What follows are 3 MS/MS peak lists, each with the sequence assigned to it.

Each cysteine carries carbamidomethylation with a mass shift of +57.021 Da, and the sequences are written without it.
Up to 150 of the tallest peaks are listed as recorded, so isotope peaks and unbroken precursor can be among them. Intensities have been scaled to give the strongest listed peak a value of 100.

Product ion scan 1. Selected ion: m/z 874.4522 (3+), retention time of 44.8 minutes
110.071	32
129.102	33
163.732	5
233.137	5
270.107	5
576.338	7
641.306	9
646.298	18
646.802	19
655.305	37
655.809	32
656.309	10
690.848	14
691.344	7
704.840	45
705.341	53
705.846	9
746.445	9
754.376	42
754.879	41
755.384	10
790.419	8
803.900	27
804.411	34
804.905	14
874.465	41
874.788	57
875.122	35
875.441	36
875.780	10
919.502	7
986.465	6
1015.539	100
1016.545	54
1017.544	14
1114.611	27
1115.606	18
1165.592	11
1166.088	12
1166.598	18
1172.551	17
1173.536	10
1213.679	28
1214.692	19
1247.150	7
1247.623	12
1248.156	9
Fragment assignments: immonium H 110.07; y1-H2O+ 129.10; internal-PGD 270.11; y5+ 576.34; b11-H2O++ 646.30; b11-NH3++ 646.80; b11++ 655.31; b11++ isotope 655.81; b11++ 2nd isotope 656.31; b12++ 704.84; b12++ isotope 705.34; b12++ 2nd isotope 705.85; y7+ 746.45; b13++ 754.38; b13++ isotope 754.88; b13++ 2nd isotope 755.38; b14++ 803.90; y18++ 919.50; y10+ 1015.54; y10+ isotope 1016.55; y10+ 2nd isotope 1017.54; y11+ 1114.61; y11+ isotope 1115.61; y22++ 1165.59; y22++ isotope 1166.09; y22++ 2nd isotope 1166.60; b10+ 1172.55; y12+ 1213.68; y12+ isotope 1214.69; y23++ 1247.15
Hits:
  KYTEFDSTVTHVVVPGDAVQSTLK - 90%
Calculated monoisotopic mass: 2620.3384 Da
Precursor neutral mass: 2620.335 Da

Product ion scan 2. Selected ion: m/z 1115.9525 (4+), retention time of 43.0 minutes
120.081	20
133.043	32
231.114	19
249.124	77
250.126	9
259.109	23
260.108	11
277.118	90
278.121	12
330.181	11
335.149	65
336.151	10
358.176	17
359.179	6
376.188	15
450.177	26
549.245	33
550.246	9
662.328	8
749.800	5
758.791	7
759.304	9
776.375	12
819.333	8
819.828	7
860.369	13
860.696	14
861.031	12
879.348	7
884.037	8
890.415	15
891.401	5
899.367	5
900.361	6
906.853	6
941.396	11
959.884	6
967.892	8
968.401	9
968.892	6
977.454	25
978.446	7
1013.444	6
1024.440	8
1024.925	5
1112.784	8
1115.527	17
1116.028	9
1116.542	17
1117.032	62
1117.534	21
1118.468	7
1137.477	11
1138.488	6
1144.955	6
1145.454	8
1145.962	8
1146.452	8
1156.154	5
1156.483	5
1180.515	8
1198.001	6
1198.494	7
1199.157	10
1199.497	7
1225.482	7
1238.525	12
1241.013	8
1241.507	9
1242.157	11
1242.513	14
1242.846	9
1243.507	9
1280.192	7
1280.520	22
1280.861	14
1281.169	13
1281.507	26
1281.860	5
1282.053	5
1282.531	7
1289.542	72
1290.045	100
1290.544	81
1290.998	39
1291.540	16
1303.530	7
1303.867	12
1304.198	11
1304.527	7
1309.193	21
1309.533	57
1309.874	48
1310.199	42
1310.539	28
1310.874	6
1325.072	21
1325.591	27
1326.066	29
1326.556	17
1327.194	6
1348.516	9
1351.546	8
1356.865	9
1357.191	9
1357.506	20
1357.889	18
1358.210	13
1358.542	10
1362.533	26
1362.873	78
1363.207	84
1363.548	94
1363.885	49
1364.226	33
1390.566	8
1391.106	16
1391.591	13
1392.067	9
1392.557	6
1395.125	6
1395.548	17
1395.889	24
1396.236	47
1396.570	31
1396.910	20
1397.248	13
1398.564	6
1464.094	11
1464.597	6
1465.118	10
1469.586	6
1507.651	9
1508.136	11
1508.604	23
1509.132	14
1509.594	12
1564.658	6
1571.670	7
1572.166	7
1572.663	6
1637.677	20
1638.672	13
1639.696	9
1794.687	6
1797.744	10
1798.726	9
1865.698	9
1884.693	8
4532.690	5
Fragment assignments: immonium F 120.08; immonium C(cam) 133.04; a2+ 249.12; a2+ isotope 250.13; b2-H2O+ 259.11; internal-VC 260.11; b2+ 277.12; b2+ isotope 278.12; y2+ 335.15; y2+ isotope 336.15; b3-H2O+ 358.18; b3-H2O+ isotope 359.18; b3+ 376.19; y3+ 450.18; y4+ 549.25; y4+ isotope 550.25; y5+ 662.33; b13-H2O++ 758.79; y6+ 776.38; y14++ 819.33; y14++ isotope 819.83; y7+ 890.42; y15++ 899.37; b15++ 906.85; y16++ 967.89; y16++ isotope 968.40; y8+ 977.45; y17++ 1024.44; y29+++ 1112.78; y9+ 1137.48; y9+ isotope 1138.49; y10+ 1238.53; y21++ 1241.01; y21++ isotope 1241.51; y33+++ 1280.19; y22-H2O++ 1280.52; y22++ 1289.54; y22++ isotope 1290.05; y22++ 2nd isotope 1290.54; y34+++ 1309.19; y34+++ isotope 1309.53; y34+++ 2nd isotope 1309.87; y34+++ 3rd isotope 1310.20; y23++ 1325.07; y35+++ 1362.53; y35+++ isotope 1362.87; y35+++ 2nd isotope 1363.21; y35+++ 3rd isotope 1363.55; y24++ 1390.57; y36+++ 1395.55; y36+++ isotope 1395.89; y36+++ 2nd isotope 1396.24; y36+++ 3rd isotope 1396.57; y11+ 1398.56; y25++ 1464.09; y25++ isotope 1464.60; y12+ 1469.59; y26++ 1507.65; y27++ 1571.67; y27++ isotope 1572.17; y27++ 2nd isotope 1572.66; y14+ 1637.68; y14+ isotope 1638.67; b15-H2O+ 1794.69; y15+ 1797.74; b16-H2O+ 1865.70
Hits:
  EFVCSDEEEGHQSFMAPSCSVLHCPAACTCSNNIVDCR - 99%
Calculated monoisotopic mass: 4459.7789 Da
Precursor neutral mass: 4459.781 Da

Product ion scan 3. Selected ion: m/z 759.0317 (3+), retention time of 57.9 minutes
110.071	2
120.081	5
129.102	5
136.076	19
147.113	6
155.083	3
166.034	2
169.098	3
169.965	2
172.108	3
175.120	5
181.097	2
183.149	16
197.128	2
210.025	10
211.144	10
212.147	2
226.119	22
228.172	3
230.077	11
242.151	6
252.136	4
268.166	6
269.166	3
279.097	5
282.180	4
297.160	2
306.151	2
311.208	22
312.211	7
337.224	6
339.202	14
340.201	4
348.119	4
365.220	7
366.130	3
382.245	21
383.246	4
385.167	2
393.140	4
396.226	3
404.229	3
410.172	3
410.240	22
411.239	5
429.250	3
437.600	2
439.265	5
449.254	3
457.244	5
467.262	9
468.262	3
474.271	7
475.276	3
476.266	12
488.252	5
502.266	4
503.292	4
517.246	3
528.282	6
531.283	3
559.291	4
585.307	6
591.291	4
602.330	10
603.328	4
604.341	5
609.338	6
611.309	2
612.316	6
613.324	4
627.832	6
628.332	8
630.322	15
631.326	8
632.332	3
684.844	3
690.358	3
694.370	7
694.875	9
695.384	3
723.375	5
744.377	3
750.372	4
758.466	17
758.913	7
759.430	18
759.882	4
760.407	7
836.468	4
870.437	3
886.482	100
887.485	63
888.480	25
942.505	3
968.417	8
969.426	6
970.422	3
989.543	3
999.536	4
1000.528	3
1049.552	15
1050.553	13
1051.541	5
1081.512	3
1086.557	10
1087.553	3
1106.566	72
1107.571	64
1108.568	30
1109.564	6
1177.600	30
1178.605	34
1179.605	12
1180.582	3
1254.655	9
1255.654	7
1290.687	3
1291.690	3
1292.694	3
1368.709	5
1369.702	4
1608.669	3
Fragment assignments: immonium H 110.07; y1-H2O+ 129.10; immonium Y 136.08; y1+ 147.11; b2+ 230.08; b3+ 393.14; y5+ 609.34; y11++ 627.83; y11++ isotope 628.33; y12++ 684.84; y6+ 723.38; y7+ 836.47; y8+ 999.54; y9+ 1086.56; y9+ isotope 1087.55; y11+ 1254.66; y11+ isotope 1255.65; y12+ 1368.71; y12+ isotope 1369.70
Hits:
  DNYCLQINPASYINPDHLK - 90%
Calculated monoisotopic mass: 2274.0739 Da
Precursor neutral mass: 2274.073 Da

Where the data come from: The material is from Homo sapiens. The study asks how the deubiquitinase JOSD2 promotes non-small cell lung cancer growth, and it identifies LKB1 as a substrate whose kinase activity JOSD2 suppresses. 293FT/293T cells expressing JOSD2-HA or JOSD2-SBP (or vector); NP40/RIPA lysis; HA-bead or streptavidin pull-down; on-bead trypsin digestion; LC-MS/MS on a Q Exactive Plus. Experimental condition: material: cell lysate affinity pull-down. Protease for the digest: trypsin. The fragmentation method was HCD, and the measurements were made on Q Exactive Plus.